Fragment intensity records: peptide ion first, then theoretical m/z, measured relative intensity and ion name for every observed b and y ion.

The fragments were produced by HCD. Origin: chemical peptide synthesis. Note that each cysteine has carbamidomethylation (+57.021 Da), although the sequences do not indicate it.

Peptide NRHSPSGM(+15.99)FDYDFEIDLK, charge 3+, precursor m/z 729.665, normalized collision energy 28
1304.604; 35 <y(10)>
1157.536; 52 <y(9)>
1042.509; 60 <y(8)>
1030.452; 4 <b(9)>
964.399; 66 <b(16)++>
906.886; 13 <b(15)++>
890.393; 7 <y(15)++>
883.384; 25 <b(8)>
879.446; 49 <y(7)>
850.344; 35 <b(14)++>
846.877; 29 <y(14)++>
785.823; 17 <b(13)++>
764.419; 42 <y(6)>
736.349; 25 <b(7)>
712.288; 44 <b(12)++>
679.327; 10 <b(6)>
654.775; 13 <b(11)++>
617.350; 21 <y(5)>
573.243; 100 <b(10)++>
515.730; 32 <b(9)++>
495.242; 66 <b(4)>
488.308; 19 <y(4)>
442.196; 98 <b(8)++>
408.210; 27 <b(3)>
375.224; 26 <y(3)>
368.678; 41 <b(7)++>
340.167; 6 <b(6)++>
296.651; 4 <b(5)++>
271.151; 17 <b(2)>
260.197; 76 <y(2)>
147.113; 33 <y(1)>

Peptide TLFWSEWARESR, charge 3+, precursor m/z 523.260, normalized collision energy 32
1206.565; 1 <y(9)>
1177.579; 1 <b(9)>
1021.478; 1 <b(8)>
1020.486; 1 <y(8)>
933.454; 1 <y(7)>
804.411; 1 <y(6)>
733.862; 3 <y(11)++>
677.320; 100 <y(10)++>
653.814; 1 <b(10)++>
618.332; 1 <y(5)>
603.786; 40 <y(9)++>
548.287; 1 <b(4)>
547.295; 1 <y(4)>
510.746; 22 <y(8)++>
467.230; 2 <y(7)++>
402.709; 4 <y(6)++>
391.194; 1 <y(3)>
362.207; 1 <b(3)>
309.670; 1 <y(5)++>
274.151; 1 <y(4)++>
262.151; 11 <y(2)>
215.139; 15 <b(2)>
175.119; 2 <y(1)>

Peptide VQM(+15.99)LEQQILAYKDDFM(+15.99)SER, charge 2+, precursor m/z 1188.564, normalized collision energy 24
1759.832; 37 <y(14)>
1691.831; 62 <b(14)>
1503.715; 28 <y(12)>
1390.631; 100 <y(11)>
1277.547; 77 <y(10)>
1206.510; 87 <y(9)>
1099.582; 49 <b(9)>
1075.001; 41 <y(17)++>
1043.446; 89 <y(8)>
986.498; 80 <b(8)>
915.351; 60 <y(7)>
873.413; 50 <b(7)>
800.324; 65 <y(6)>
685.297; 52 <y(5)>
617.296; 42 <b(5)>
488.254; 23 <b(4)>
175.119; 38 <y(1)>

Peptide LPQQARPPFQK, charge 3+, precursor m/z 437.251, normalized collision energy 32
1099.601; 5 <y(9)>
971.542; 28 <y(8)>
843.484; 14 <y(7)>
772.446; 4 <y(6)>
616.345; 42 <y(5)>
598.830; 100 <y(10)++>
582.320; 9 <b(10)++>
550.304; 47 <y(9)++>
486.275; 29 <y(8)++>
422.245; 12 <y(7)++>
422.240; 12 <y(3)>
396.230; 5 <b(7)++>
347.703; 3 <b(6)++>
275.171; 6 <y(2)>
211.144; 11 <b(2)>
147.113; 44 <y(1)>

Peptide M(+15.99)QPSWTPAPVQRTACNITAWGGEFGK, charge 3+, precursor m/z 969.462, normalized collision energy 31
1567.769; 6 <b(14)>
1410.647; 3 <y(13)>
1339.610; 3 <y(12)>
1316.142; 33 <y(24)++>
1267.616; 10 <y(23)++>
1224.100; 7 <y(22)++>
1179.579; 5 <y(11)>
1131.060; 31 <y(21)++>
1080.536; 97 <y(20)++>
1065.536; 4 <y(10)>
1032.010; 6 <y(19)++>
996.491; 30 <y(18)++>
952.452; 25 <y(9)>
898.431; 4 <y(16)++>
851.405; 19 <y(8)>
834.402; 3 <y(15)++>
784.388; 4 <b(14)++>
780.367; 35 <y(7)>
747.313; 5 <b(6)>
646.265; 4 <b(5)>
594.288; 50 <y(6)>
537.267; 19 <y(5)>
480.245; 6 <y(4)>
460.186; 9 <b(4)>
373.154; 10 <b(3)>
351.203; 37 <y(3)>
276.101; 100 <b(2)>
204.134; 18 <y(2)>
147.113; 8 <y(1)>

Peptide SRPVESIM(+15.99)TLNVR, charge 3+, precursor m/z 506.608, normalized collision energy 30
916.456; 5 <b(8)>
862.482; 2 <y(7)>
769.420; 48 <b(7)>
749.397; 64 <y(6)>
656.336; 100 <b(6)>
602.362; 93 <y(5)>
569.304; 33 <b(5)>
501.314; 34 <y(4)>
475.260; 2 <y(8)++>
458.731; 6 <b(8)++>
440.262; 14 <b(4)>
431.744; 3 <y(7)++>
388.230; 33 <y(3)>
385.214; 5 <b(7)++>
375.202; 9 <y(6)++>
328.672; 12 <b(6)++>
301.685; 3 <y(5)++>
285.156; 4 <b(5)++>
274.187; 6 <y(2)>
244.140; 7 <b(2)>
175.119; 18 <y(1)>

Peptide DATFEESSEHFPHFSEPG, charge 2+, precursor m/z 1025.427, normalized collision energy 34
1357.581; 4 <y(12)>
1280.507; 9 <b(11)>
1133.438; 16 <b(10)>
1054.474; 7 <y(9)>
917.415; 9 <y(8)>
831.347; 5 <b(14)++>
808.337; 4 <y(14)++>
770.347; 34 <y(7)>
757.813; 14 <b(13)++>
743.815; 11 <y(13)++>
693.273; 4 <b(6)>
689.283; 5 <b(12)++>
673.294; 14 <y(6)>
564.230; 13 <b(5)>
536.235; 9 <y(5)>
435.187; 5 <b(4)>
288.119; 65 <b(3)>
187.071; 37 <b(2)>
173.092; 100 <y(2)>

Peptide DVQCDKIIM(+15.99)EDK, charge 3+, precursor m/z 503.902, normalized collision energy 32
1167.538; 4 <y(9)>
1007.508; 15 <y(8)>
892.481; 16 <y(7)>
859.398; 10 <b(7)>
764.386; 43 <y(6)>
697.836; 9 <y(11)++>
651.302; 75 <y(5)>
648.302; 57 <y(10)++>
618.219; 2 <b(5)>
584.273; 100 <y(9)++>
538.218; 74 <y(4)>
504.258; 56 <y(8)++>
446.744; 18 <y(7)++>
391.182; 24 <y(3)>
382.697; 2 <y(6)++>
343.161; 10 <b(3)>
326.155; 8 <y(5)++>
262.140; 70 <y(2)>
215.103; 66 <b(2)>
147.113; 56 <y(1)>

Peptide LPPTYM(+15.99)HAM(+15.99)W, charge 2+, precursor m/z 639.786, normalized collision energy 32
1068.428; 100 <y(8)>
971.375; 13 <y(7)>
870.327; 11 <y(6)>
707.264; 9 <y(5)>
583.244; 98 <y(9)++>
560.229; 27 <y(4)>
534.718; 27 <y(8)++>
423.170; 5 <y(3)>
352.133; 21 <y(2)>
211.144; 54 <b(2)>
205.097; 9 <y(1)>

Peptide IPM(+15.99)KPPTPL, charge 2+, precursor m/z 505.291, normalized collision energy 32
896.491; 6 <y(8)>
878.480; 1 <b(8)>
799.438; 8 <y(7)>
781.428; 2 <b(7)>
652.403; 7 <y(6)>
583.327; 1 <b(5)>
524.308; 16 <y(5)>
486.274; 2 <b(4)>
448.749; 100 <y(8)++>
439.744; 8 <b(8)++>
391.217; 1 <b(7)++>
330.202; 1 <y(3)>
229.155; 40 <y(2)>
211.144; 2 <b(2)>
132.102; 1 <y(1)>

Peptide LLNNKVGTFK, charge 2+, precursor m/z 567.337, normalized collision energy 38
1020.584; 15 <y(9)>
907.500; 80 <y(8)>
793.457; 47 <y(7)>
682.425; 7 <b(6)>
679.414; 43 <y(6)>
551.319; 100 <y(5)>
510.795; 17 <y(9)++>
455.261; 6 <b(4)>
454.253; 23 <y(8)++>
452.250; 93 <y(4)>
397.232; 11 <y(7)++>
395.229; 18 <y(3)>
341.218; 12 <b(3)>
294.181; 50 <y(2)>
227.175; 39 <b(2)>
147.113; 70 <y(1)>

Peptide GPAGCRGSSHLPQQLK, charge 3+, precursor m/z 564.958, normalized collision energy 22
773.881; 9 <b(15)++>
769.896; 11 <y(14)++>
734.378; 14 <y(13)++>
726.451; 10 <y(6)>
717.339; 5 <b(14)++>
705.867; 3 <y(12)++>
653.309; 3 <b(13)++>
613.367; 67 <y(5)>
540.754; 100 <b(11)++>
484.212; 26 <b(10)++>
432.259; 4 <y(7)++>
226.119; 2 <b(3)>
155.081; 2 <b(2)>
147.113; 2 <y(1)>